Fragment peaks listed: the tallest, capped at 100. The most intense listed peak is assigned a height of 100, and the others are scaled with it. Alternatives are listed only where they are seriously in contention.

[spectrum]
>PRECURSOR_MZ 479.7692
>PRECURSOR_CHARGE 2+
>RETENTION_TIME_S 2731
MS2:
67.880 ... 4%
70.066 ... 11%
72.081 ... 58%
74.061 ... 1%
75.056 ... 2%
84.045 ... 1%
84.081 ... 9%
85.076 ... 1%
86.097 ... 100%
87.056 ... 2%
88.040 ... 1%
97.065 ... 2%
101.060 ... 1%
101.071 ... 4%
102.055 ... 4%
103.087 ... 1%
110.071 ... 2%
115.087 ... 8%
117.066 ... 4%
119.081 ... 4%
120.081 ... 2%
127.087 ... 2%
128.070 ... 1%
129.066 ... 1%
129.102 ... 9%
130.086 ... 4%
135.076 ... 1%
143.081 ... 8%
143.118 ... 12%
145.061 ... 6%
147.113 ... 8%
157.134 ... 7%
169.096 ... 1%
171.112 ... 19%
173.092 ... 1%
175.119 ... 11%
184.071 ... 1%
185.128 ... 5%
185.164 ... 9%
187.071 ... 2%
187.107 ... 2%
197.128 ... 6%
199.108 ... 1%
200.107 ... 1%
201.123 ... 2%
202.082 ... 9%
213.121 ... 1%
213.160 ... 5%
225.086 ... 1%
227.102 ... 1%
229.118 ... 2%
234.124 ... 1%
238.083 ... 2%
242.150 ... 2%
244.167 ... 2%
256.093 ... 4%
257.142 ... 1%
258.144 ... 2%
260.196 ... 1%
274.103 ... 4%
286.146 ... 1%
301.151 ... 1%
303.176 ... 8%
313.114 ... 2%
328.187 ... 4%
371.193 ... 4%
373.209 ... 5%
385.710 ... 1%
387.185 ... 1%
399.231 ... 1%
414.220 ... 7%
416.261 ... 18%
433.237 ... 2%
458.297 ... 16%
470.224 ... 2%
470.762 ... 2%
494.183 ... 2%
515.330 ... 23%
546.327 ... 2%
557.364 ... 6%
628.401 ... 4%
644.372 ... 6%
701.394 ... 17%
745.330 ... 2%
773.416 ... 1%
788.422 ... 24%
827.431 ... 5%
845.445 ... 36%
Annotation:
y1 +R 175.12
y2 +Q 303.18
y3 +L 416.26
y4 +V 515.33
y5 +E 644.37
y6 +G 701.39
y7 +S 788.42
y8 +G 845.45
b2 +LG 171.11
b3 +S 258.14
y2-NH3 286.15
y3-NH3 399.23
y7-H2O++ 385.71
y8-H2O 827.43
y8-H2O++ 414.22
a2 143.12
precursor-H2O++ 470.76
internal GS-CO 117.07
internal GS 145.06
internal GSG-H2O 184.07
internal VL-CO 185.16
internal GE 187.07
internal EV-CO 201.12
internal GSG 202.08
internal VL 213.16
internal EV 229.12
internal LQ 242.15
internal SGE-H2O 256.09
internal SGE 274.10
imm. V 72.08
imm. E-H2O 84.05
imm. L/I 86.10
imm. Q 101.07
imm. E 102.06
ID: LGSGEVLQR (high, 99%)
Chemical formula: C40H71N13O14
Mass error: -0.5 ppm
Backbone bonds with an ion: 8 of 8
Protein: FAD dependent oxidoreductase domain-containing protein (CHLRE_16g690767v5, A0A2K3CW93)
Position in protein: 107-115
Protein's organism: Chlamydomonas reinhardtii
Measured neutral mass: 957.524 Da
Order not fixed by the main ion series: none

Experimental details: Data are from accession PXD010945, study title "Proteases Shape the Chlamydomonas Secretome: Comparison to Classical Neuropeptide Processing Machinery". The sample was sourced from Chlamydomonas reinhardtii. The sample: material: soluble secretome of mating gametes; extract: SDS-PAGE gel slice, tryptic digest. Digestion: trypsin. Recorded on Orbitrap Fusion.